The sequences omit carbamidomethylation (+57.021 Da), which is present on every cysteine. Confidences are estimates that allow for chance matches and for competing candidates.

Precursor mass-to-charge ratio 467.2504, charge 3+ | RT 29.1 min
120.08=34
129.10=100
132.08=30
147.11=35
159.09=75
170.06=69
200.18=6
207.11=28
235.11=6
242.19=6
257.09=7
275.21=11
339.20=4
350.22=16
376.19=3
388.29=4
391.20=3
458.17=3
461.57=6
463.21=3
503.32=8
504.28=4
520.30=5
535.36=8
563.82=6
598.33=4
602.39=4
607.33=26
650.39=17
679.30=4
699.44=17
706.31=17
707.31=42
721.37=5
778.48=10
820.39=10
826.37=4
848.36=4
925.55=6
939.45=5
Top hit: WSSNFKDFLKK
Estimated confidence: near certain
Monoisotopic mass: 1398.7296 Da
Explained intensity: 55%
Bond coverage: 10 of 10
Precursor neutral mass: 1398.729 Da
Order taken from the database: none
Fragment assignments: immonium F = 120.08, y1-18 = 129.10, y1 = 147.11, immonium W = 159.09, y2 = 275.21, DFL internal = 376.19, y3 = 388.29, FKD internal = 391.20, b4-17 = 458.17, precursor-17^3+ = 461.57, KDFL internal = 504.28, y8^2+ = 520.30, y4 = 535.36, y9^2+ = 563.82, y10-18^2+ = 598.33, y10^2+ = 607.33, y5 = 650.39, y6 = 778.48, b7-17 = 848.36, y7 = 925.55

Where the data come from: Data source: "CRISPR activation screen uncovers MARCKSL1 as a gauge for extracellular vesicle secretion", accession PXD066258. The sample was taken from Homo sapiens. Peptides were produced with trypsin as the protease. Fragmentation type: HCD.